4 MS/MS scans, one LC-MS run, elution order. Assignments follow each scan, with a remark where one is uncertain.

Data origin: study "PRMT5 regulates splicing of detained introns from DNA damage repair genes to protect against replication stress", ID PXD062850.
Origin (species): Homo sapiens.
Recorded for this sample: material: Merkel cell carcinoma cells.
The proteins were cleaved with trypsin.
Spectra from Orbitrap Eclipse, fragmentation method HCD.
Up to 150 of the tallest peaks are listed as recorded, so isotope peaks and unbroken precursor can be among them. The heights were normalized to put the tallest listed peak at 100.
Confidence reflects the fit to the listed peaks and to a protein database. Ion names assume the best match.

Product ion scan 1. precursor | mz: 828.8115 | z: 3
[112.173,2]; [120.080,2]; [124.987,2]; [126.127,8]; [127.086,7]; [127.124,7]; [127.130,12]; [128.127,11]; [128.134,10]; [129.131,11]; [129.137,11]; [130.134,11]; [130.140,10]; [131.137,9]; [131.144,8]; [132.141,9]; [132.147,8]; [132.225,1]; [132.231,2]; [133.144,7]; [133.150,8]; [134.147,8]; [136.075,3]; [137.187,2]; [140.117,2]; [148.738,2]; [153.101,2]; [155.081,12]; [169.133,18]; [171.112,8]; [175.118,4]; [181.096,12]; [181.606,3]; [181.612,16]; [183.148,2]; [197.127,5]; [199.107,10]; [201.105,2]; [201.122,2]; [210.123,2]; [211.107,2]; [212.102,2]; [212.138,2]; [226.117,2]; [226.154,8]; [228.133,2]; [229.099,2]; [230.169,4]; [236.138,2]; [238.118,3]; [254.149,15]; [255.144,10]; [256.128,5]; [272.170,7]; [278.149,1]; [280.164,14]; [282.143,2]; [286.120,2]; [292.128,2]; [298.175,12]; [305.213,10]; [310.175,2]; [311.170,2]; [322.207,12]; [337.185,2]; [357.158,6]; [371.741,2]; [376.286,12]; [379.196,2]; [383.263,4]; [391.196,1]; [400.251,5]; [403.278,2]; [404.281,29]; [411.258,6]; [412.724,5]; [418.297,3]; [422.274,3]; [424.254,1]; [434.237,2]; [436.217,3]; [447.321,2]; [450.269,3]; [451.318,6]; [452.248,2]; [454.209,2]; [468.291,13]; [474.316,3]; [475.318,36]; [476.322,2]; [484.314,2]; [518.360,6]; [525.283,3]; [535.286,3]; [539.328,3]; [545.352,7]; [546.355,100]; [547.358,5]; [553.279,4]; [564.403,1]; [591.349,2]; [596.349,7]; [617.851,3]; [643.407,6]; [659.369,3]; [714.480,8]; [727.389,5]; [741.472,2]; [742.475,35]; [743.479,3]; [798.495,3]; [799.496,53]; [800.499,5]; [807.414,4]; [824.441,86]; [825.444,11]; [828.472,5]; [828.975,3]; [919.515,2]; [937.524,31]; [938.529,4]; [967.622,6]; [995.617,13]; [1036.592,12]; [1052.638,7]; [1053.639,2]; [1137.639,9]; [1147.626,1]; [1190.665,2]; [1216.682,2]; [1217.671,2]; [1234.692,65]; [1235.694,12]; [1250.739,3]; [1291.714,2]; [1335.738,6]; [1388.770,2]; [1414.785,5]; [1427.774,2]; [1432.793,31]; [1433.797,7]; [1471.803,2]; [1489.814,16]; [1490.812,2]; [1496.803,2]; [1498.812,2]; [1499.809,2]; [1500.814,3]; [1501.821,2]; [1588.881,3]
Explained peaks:
m/z 126.127: reporter ion
m/z 127.086: internal-GP-CO
m/z 127.124: reporter ion
m/z 127.130: reporter ion
m/z 128.127: reporter ion
m/z 128.134: reporter ion
m/z 129.131: reporter ion
m/z 129.137: reporter ion
m/z 130.134: reporter ion
m/z 130.140: reporter ion
m/z 131.137: reporter ion
m/z 131.144: reporter ion
m/z 132.141: reporter ion
m/z 132.147: reporter ion
m/z 133.144: reporter ion
m/z 133.150: reporter ion
m/z 134.147: reporter ion
m/z 155.081: internal-GP
m/z 169.133: internal-PV-CO
m/z 171.112: internal-PT-CO
m/z 175.118: y1
m/z 181.096: internal-PT-H2O
m/z 197.127: internal-PV
m/z 199.107: internal-PT
m/z 201.105: internal-PM-CO
m/z 201.122: internal-TV
m/z 226.117: internal-GAP
m/z 229.099: internal-PM
m/z 238.118: internal-GPT-H2O
m/z 254.149: internal-PVG
m/z 255.144: y2-NH3
m/z 256.128: internal-GPT
m/z 272.170: y2
m/z 280.164: internal-PTV-H2O
m/z 286.120: internal-PMG
m/z 298.175: internal-PTV
m/z 305.213: tag ion
m/z 311.170: internal-GPVG
m/z 357.158: internal-PMGA
m/z 376.286: a1
m/z 404.281: b1
m/z 411.258: internal-PTVL
m/z 412.724: y8++
m/z 447.321: a2
m/z 450.269: internal-PVGPV
m/z 452.248: internal-PVGPT
m/z 454.209: internal-PMGAP
m/z 468.291: y4
m/z 475.318: b2
m/z 476.322: b2 isotope
m/z 518.360: a3
m/z 539.328: y5
m/z 546.355: b3
m/z 547.358: b3 isotope
m/z 553.279: internal-PMGAPV
m/z 596.349: y6
m/z 617.851: y12++
m/z 643.407: b4
m/z 659.369: y13-H2O++
m/z 714.480: a5
m/z 727.389: y7
m/z 742.475: b5
m/z 743.479: b5 isotope
m/z 799.496: b6
m/z 800.499: b6 isotope
m/z 807.414: y8-NH3
m/z 824.441: y8
m/z 825.444: y8 isotope
m/z 937.524: y9
m/z 938.529: y9 isotope
m/z 967.622: a8
m/z 995.617: b8
m/z 1036.592: y10
m/z 1052.638: b9
m/z 1053.639: b9 isotope
m/z 1137.639: y11
m/z 1216.682: y12-H2O
m/z 1234.692: y12
m/z 1235.694: y12 isotope
m/z 1250.739: b11
m/z 1335.738: y13
m/z 1414.785: y14-H2O
m/z 1432.793: y14
m/z 1433.797: y14 isotope
m/z 1471.803: y15-H2O
m/z 1489.814: y15
m/z 1490.812: y15 isotope
m/z 1588.881: y16
Peptide matches:
1. [+304.2071]-VAAPVGPVGPTPTVLPMGAPVPR 99%
Modifications: a TMTpro tag on the N-terminus
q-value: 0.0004

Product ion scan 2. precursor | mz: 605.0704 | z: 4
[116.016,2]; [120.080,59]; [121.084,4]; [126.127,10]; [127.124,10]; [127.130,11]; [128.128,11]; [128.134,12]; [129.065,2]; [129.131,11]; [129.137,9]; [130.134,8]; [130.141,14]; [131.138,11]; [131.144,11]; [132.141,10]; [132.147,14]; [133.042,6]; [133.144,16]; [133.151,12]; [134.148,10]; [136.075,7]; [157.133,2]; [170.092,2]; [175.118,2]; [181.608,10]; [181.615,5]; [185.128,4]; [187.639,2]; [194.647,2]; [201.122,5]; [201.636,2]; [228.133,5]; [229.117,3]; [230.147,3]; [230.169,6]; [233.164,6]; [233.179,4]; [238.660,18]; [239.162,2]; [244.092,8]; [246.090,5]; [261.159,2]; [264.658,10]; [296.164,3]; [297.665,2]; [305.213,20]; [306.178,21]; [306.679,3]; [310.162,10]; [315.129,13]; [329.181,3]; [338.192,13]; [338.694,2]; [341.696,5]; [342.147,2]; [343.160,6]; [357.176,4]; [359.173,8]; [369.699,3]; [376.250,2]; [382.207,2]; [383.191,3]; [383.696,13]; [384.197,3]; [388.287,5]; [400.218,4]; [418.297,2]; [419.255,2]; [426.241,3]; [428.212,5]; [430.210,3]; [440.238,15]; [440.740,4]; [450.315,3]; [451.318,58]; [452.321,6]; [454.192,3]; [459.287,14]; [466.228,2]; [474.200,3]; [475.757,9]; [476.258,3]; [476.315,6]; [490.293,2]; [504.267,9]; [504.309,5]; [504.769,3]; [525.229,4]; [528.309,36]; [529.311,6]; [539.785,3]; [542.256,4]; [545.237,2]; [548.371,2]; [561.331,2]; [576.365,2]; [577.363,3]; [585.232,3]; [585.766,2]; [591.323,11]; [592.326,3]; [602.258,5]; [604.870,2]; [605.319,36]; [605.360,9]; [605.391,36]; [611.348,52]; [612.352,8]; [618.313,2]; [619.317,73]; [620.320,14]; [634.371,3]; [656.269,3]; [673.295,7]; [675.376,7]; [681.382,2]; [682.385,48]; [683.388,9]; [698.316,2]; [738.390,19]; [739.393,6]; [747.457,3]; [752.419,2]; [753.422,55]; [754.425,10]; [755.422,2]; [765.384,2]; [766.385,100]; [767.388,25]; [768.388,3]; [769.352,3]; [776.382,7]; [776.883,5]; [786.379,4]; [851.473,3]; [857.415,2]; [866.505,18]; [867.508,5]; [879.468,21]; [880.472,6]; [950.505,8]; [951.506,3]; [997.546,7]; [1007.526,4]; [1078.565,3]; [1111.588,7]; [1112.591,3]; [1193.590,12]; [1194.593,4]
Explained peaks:
m/z 120.080: immonium F
m/z 121.084: immonium F isotope
m/z 126.127: reporter ion
m/z 127.124: reporter ion
m/z 127.130: reporter ion
m/z 128.128: reporter ion
m/z 128.134: reporter ion
m/z 129.065: internal-AG
m/z 129.131: reporter ion
m/z 129.137: reporter ion
m/z 130.134: reporter ion
m/z 130.141: reporter ion
m/z 131.138: reporter ion
m/z 131.144: reporter ion
m/z 132.141: reporter ion
m/z 132.147: reporter ion
m/z 133.042: immonium C(cam)
m/z 133.144: reporter ion
m/z 133.151: reporter ion
m/z 134.148: reporter ion
m/z 157.133: internal-IA-CO
m/z 185.128: internal-IA
m/z 201.122: internal-DI-CO
m/z 228.133: internal-IN
m/z 229.117: internal-DI
m/z 233.164: internal-FI-CO
m/z 244.092: internal-GAD
m/z 246.090: internal-NM
m/z 261.159: internal-FI
m/z 297.665: y2-NH3++
m/z 305.213: tag ion
m/z 306.178: y2++
m/z 306.679: y2++ isotope
m/z 315.129: internal-AGAD
m/z 341.696: y3++
m/z 343.160: internal-DIN
m/z 357.176: internal-GADI
m/z 359.173: internal-INM
m/z 430.210: internal-NMLA
m/z 451.318: y1
m/z 452.321: y1 isotope
m/z 459.287: b2
m/z 474.200: internal-DINM
m/z 591.323: a3
m/z 592.326: a3 isotope
m/z 611.348: y2
m/z 612.352: y2 isotope
m/z 619.317: b3
m/z 620.320: b3 isotope
m/z 682.385: y3
m/z 683.388: y3 isotope
m/z 738.390: a4
m/z 739.393: a4 isotope
m/z 753.422: y4
m/z 754.425: y4 isotope
m/z 755.422: y4 2nd isotope
m/z 766.385: b4
m/z 767.388: b4 isotope
m/z 768.388: b4 2nd isotope
m/z 851.473: a5
m/z 866.505: y5
m/z 867.508: y5 isotope
m/z 879.468: b5
m/z 880.472: b5 isotope
m/z 950.505: b6
m/z 951.506: b6 isotope
m/z 997.546: y6
m/z 1007.526: b7
m/z 1078.565: b8
m/z 1111.588: y7
m/z 1112.591: y7 isotope
m/z 1193.590: b9
m/z 1194.593: b9 isotope
Peptide matches:
1. [+304.2071]-PGC[+57.0215]FIAGADINMLAAC[+57.0215]K[+304.2071] 99%
Modifications: a TMTpro tag on the N-terminus, carbamidomethylation on C3, carbamidomethylation on C16 and a TMTpro tag on K17
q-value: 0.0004

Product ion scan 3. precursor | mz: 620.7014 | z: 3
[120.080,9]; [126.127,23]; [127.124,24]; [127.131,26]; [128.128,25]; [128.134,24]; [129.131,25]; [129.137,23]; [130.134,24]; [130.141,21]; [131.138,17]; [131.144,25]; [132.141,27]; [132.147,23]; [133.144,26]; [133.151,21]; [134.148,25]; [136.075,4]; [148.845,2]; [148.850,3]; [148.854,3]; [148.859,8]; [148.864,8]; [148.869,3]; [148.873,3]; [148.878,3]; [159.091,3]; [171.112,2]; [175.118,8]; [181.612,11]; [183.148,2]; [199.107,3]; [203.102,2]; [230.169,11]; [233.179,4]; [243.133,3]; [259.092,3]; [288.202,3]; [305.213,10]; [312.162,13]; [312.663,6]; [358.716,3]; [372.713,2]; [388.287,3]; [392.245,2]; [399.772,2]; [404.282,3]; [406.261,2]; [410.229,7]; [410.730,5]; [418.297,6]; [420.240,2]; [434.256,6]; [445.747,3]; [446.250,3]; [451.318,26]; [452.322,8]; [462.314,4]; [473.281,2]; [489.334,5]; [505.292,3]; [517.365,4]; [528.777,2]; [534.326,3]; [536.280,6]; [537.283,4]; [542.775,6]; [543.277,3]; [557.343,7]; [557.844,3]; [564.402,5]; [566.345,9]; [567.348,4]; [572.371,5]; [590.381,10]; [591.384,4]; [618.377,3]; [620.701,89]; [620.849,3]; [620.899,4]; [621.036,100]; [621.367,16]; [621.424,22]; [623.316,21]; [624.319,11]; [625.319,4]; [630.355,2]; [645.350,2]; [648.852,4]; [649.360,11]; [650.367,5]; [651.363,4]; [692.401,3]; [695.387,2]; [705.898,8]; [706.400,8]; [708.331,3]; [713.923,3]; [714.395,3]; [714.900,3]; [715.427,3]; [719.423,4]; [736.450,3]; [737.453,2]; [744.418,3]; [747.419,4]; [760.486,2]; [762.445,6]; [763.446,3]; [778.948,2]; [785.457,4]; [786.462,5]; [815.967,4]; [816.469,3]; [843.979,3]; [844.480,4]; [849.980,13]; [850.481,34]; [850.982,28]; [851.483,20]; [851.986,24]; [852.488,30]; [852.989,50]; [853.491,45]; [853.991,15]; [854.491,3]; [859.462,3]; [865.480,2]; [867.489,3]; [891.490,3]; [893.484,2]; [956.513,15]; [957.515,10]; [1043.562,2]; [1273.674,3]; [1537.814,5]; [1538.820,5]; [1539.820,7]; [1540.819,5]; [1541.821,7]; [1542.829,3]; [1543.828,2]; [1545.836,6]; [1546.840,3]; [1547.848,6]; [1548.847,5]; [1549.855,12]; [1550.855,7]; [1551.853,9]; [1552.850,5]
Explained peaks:
m/z 126.127: reporter ion
m/z 127.124: reporter ion
m/z 127.131: reporter ion
m/z 128.128: reporter ion
m/z 128.134: reporter ion
m/z 129.131: reporter ion
m/z 129.137: reporter ion
m/z 130.134: reporter ion
m/z 130.141: reporter ion
m/z 131.138: reporter ion
m/z 131.144: reporter ion
m/z 132.141: reporter ion
m/z 132.147: reporter ion
m/z 133.144: reporter ion
m/z 133.151: reporter ion
m/z 134.148: reporter ion
m/z 305.213: tag ion
m/z 406.261: a1
m/z 434.256: b1
m/z 451.318: y1
m/z 452.322: y1 isotope
m/z 505.292: b2
m/z 557.343: y7++
m/z 557.844: y7++ isotope
m/z 564.402: y2
m/z 590.381: a3
m/z 591.384: a3 isotope
m/z 618.377: b3
m/z 620.701: p+++
m/z 621.036: p+++ isotope
m/z 621.367: p+++ 2nd isotope
m/z 713.923: y10++
m/z 719.423: a4
m/z 747.419: b4
Peptide matches:
1. [+304.2071]-EALESVEVLIK[+304.2071] plus a sodium ion in place of a proton (+21.982 Da), site not determined 40%
2. anything else 60%

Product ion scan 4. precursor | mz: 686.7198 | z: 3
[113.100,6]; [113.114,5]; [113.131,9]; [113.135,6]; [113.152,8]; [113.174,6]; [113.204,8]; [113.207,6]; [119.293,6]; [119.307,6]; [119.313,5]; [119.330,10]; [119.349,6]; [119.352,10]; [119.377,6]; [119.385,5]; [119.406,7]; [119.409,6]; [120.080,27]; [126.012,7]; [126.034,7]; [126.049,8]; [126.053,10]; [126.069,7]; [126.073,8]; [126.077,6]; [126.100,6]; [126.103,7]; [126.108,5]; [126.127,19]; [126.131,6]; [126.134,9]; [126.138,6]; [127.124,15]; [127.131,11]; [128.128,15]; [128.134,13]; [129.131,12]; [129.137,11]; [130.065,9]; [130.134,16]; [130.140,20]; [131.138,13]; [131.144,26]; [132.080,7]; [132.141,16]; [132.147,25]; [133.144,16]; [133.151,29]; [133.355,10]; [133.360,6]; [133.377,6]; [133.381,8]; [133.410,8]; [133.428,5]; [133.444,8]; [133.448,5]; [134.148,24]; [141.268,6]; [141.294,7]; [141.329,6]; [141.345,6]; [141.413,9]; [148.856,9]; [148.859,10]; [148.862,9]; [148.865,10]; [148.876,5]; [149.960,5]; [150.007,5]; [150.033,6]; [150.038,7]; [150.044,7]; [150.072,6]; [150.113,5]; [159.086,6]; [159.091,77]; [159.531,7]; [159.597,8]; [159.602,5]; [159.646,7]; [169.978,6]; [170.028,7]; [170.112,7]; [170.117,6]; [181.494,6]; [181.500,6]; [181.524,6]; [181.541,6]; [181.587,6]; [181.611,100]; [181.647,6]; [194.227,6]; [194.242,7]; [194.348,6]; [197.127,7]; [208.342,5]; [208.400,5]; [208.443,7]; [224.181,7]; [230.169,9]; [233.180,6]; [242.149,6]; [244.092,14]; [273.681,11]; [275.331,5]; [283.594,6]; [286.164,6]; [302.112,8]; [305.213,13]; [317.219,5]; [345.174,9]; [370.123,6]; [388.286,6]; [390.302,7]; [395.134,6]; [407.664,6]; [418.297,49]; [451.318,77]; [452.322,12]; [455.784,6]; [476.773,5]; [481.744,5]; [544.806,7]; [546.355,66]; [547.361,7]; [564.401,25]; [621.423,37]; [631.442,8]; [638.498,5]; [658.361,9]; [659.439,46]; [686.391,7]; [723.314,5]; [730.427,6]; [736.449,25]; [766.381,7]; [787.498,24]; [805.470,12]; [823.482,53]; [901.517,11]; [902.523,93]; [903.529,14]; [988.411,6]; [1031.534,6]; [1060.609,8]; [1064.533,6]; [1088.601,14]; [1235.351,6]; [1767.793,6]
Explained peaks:
m/z 120.080: immonium F
m/z 126.127: reporter ion
m/z 126.131: reporter ion
m/z 126.134: reporter ion
m/z 127.124: reporter ion
m/z 127.131: reporter ion
m/z 128.128: reporter ion
m/z 128.134: reporter ion
m/z 129.131: reporter ion
m/z 129.137: reporter ion
m/z 130.134: reporter ion
m/z 130.140: reporter ion
m/z 131.138: reporter ion
m/z 131.144: reporter ion
m/z 132.141: reporter ion
m/z 132.147: reporter ion
m/z 133.144: reporter ion
m/z 133.151: reporter ion
m/z 134.148: reporter ion
m/z 159.091: immonium W
m/z 242.149: internal-QI
m/z 244.092: internal-QD
m/z 302.112: internal-DW
m/z 305.213: tag ion
m/z 390.302: a1
m/z 418.297: b1
m/z 451.318: y1
m/z 452.322: y1 isotope
m/z 476.773: y6-H2O++
m/z 546.355: b2
m/z 547.361: b2 isotope
m/z 564.401: y2
m/z 621.423: y3
m/z 631.442: a3
m/z 659.439: b3
m/z 736.449: y4
m/z 787.498: b4
m/z 805.470: y5-H2O
m/z 823.482: y5
m/z 902.523: b5
m/z 903.529: b5 isotope
m/z 1060.609: a6
m/z 1088.601: b6
Peptide matches:
1. [+304.2071]-IQIQDWFSN[+0.9840]GIK[+304.2071] 90%
Modifications: a TMTpro tag on the N-terminus, deamidation on N9 and a TMTpro tag on K12